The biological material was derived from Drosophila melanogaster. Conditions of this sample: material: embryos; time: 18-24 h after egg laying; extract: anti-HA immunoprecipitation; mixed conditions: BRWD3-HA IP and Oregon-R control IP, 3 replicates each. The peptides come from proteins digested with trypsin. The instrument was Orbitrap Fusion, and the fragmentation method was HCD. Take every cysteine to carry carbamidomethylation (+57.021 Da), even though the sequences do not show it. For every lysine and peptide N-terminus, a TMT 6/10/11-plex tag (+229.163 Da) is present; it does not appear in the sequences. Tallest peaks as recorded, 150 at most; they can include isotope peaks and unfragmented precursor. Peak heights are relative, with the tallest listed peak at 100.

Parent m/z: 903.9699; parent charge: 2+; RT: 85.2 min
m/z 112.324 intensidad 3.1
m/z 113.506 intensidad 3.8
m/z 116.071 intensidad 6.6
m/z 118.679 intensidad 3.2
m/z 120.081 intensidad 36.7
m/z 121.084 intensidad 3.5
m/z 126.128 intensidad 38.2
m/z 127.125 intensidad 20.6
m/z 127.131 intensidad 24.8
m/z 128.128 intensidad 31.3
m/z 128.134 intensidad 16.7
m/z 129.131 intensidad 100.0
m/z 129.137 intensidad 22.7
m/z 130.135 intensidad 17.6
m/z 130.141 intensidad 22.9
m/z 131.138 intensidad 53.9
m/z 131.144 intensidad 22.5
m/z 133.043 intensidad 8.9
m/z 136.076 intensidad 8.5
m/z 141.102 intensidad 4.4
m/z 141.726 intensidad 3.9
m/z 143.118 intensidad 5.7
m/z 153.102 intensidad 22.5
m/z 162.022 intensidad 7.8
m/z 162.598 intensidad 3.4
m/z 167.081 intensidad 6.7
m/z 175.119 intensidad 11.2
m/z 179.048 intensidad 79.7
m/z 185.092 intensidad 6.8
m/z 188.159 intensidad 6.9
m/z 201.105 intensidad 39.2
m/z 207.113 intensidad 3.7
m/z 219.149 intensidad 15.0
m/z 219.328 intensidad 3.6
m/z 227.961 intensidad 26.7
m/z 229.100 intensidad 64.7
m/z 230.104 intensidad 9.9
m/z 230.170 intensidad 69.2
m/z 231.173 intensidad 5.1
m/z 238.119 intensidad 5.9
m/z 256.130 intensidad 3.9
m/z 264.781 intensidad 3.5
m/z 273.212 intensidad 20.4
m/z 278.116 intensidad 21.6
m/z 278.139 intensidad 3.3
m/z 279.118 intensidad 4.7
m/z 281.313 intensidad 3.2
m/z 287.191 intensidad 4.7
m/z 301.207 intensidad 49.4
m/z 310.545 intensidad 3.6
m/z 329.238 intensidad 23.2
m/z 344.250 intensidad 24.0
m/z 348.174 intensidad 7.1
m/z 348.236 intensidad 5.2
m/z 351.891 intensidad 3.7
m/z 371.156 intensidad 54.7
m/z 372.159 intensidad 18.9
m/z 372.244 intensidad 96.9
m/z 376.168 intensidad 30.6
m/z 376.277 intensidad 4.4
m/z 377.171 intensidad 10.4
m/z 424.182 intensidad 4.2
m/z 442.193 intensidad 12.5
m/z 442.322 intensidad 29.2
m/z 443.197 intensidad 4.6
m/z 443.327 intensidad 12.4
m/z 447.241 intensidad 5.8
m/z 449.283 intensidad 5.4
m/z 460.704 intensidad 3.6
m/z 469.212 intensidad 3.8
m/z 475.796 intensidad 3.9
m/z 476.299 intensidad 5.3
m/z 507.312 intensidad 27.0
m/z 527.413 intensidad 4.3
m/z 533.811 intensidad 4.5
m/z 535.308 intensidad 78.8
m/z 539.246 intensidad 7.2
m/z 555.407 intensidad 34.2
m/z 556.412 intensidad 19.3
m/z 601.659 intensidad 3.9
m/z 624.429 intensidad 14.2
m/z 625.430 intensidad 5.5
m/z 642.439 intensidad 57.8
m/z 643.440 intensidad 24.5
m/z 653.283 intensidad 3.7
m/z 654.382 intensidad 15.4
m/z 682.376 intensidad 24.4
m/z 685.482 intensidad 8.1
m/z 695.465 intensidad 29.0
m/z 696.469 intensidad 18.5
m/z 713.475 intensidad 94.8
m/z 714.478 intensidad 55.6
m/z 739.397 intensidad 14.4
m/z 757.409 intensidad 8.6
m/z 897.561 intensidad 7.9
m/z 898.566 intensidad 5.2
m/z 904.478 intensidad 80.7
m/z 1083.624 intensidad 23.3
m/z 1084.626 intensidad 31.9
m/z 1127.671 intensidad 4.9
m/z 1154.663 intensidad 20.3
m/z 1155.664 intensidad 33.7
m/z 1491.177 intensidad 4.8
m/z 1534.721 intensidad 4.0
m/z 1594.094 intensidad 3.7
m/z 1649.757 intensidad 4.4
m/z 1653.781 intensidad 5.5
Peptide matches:
- VIISAPSADAPMFVC 0.99
PTMs: only the fixed ones; Chemical formula: C78[13C]4H132N17[15N]O23S2; Theoretical neutral mass: 1805.9259 Da; Mass error: -0.3 ppm; Bonds covered: 10 of 14; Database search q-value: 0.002; Observed mass: 1805.925 Da; Specificity: one end was not made by the enzyme; Order not fixed by the main ion series: P6-S7, A8-D9, P11-F13
Peak labels:
  120.081 Imm-F
  121.084 Imm-F isotope
  126.128 reporter ion
  127.125 reporter ion
  127.131 reporter ion
  128.128 reporter ion
  128.134 reporter ion
  129.131 reporter ion
  129.137 reporter ion
  130.135 reporter ion
  130.141 reporter ion
  131.138 reporter ion
  131.144 reporter ion
  133.043 Imm-C(cam)
  179.048 y1
  230.170 intact tag
  231.173 intact tag isotope
  238.119 int SAP-H2O
  256.130 int SAP
  278.116 y2
  279.118 y2 isotope
  329.238 b1
  371.156 int PSAD
  372.159 int PSAD isotope
  376.168 int PMF
  377.171 int PMF isotope
  442.193 int PSADA
  442.322 b2
  443.197 int PSADA isotope
  443.327 b2 isotope
  527.413 a3
  539.246 int PSADAP
  555.407 b3
  556.412 b3 isotope
  624.429 b4-H2O
  625.430 b4-H2O isotope
  642.439 b4
  643.440 b4 isotope
  653.283 y5
  685.482 a5
  695.465 b5-H2O
  696.469 b5-H2O isotope
  713.475 b5
  714.478 b5 isotope
  897.561 b7
  898.566 b7 isotope
  1083.624 b9
  1154.663 b10